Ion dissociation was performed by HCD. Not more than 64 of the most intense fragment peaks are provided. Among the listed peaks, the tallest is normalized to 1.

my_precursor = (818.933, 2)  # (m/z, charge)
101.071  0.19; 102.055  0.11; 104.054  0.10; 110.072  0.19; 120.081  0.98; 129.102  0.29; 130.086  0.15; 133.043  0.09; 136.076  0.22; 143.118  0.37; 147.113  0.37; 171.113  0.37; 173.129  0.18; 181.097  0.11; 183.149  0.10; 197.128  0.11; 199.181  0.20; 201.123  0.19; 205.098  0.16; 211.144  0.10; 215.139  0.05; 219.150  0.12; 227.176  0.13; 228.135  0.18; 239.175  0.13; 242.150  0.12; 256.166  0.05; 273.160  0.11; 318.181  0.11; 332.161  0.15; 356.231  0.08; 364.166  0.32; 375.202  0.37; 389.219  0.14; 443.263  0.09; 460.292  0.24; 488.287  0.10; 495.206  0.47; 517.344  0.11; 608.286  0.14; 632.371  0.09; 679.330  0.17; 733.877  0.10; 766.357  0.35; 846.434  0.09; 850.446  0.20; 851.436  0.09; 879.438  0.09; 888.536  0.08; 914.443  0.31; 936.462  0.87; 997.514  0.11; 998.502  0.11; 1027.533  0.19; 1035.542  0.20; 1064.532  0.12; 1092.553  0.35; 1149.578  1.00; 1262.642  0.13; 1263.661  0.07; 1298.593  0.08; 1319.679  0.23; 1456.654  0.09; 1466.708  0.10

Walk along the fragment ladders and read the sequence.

Precursor m/z = 818.933, charge = 2+, neutral mass = 1635.851 Da.

y ions: C-terminus first, starting mass water plus a proton (19.018):
y1 147.113: +128.095 = K
y3 364.166: +217.053 = a gap, perhaps C(+57.02) + G
y4 495.206: +131.040 = M
y5 608.286: +113.080 = L/I
y6 679.330: +71.044 = A
y7 766.357: +87.027 = S
y8 879.438: +113.081 = L/I
y9 936.462: +57.024 = G
y10 1035.542: +99.080 = V
y11 1092.553: +57.011 = G
y12 1149.578: +57.025 = G
y14 1319.679: +170.101 = a gap, perhaps A + V, or G + L/I
The last y ion falls 317.18 short of MH+, which corresponds to residues not identified by this step

For the b series, read from the N-terminus and start from a proton (1.007):
b2 171.113: +170.106 = a gap, perhaps A + V, or G + L/I
b3 318.181: +147.068 = F
b4 375.202: +57.021 = G
b5 488.287: +113.085 = L/I

So far the sequence reads <170.106>FGLGGVGLSALM<217.053>K, with masses in place of the unread parts. L = Leu or Ile.

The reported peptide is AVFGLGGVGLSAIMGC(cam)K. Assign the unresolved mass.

170.106: AV, 170.106 by calculation
217.053: GC(cam), 217.052 by calculation
Its calculated mass is 1635.848 Da, and the precursor gives 1635.851.

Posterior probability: 99%
Peak assignments:
mz,ion
1149.578,y12
120.081,F immonium
936.462,y9
495.206,y4
143.118,a2
147.113,y1
171.113,b2
375.202,b4
1092.553,y11
766.357,y7
364.166,y3
129.102,y1-H2O
460.292,a5
1319.679,y14
1035.542,y10
201.123,internal LS
228.135,internal GLG
173.129,internal LS-CO
679.330,y6
205.098,internal FG
130.086,y1-NH3
608.286,y5
318.181,b3
104.054,M immonium
733.877,y15++
488.287,b5
879.438,y8
133.043,C(cam) immonium